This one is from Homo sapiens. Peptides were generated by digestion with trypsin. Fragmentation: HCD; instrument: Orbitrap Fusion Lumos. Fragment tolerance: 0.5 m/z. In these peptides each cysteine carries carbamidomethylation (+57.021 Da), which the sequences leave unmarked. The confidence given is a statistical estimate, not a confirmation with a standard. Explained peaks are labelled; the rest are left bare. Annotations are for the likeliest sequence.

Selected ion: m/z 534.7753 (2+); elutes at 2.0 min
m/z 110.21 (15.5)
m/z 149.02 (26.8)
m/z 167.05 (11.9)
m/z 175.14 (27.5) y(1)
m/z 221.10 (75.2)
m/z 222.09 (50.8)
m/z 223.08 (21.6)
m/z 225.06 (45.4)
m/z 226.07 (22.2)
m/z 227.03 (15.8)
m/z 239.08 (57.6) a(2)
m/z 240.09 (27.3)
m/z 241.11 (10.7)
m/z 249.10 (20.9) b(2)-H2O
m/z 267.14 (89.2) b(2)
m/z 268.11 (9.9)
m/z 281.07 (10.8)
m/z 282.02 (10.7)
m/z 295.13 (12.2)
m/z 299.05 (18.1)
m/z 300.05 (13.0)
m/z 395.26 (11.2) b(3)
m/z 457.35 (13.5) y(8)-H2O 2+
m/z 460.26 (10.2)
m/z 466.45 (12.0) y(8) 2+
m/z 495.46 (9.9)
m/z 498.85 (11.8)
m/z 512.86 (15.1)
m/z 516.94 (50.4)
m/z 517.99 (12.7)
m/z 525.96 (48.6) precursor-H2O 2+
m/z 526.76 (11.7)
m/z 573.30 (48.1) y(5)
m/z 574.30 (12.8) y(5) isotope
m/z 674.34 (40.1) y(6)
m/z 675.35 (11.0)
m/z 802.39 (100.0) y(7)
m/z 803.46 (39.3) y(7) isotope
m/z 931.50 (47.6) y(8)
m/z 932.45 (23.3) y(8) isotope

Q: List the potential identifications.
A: {"HEKTPVSDR": "high"}

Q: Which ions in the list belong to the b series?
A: b2 and b3.

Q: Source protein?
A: Albumin (ALB, P02768), residues 488 to 496.

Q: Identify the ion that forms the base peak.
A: At m/z 802.39 the ion is y(7), which denotes the last 7 residues (KTPVSDR), charge 1+.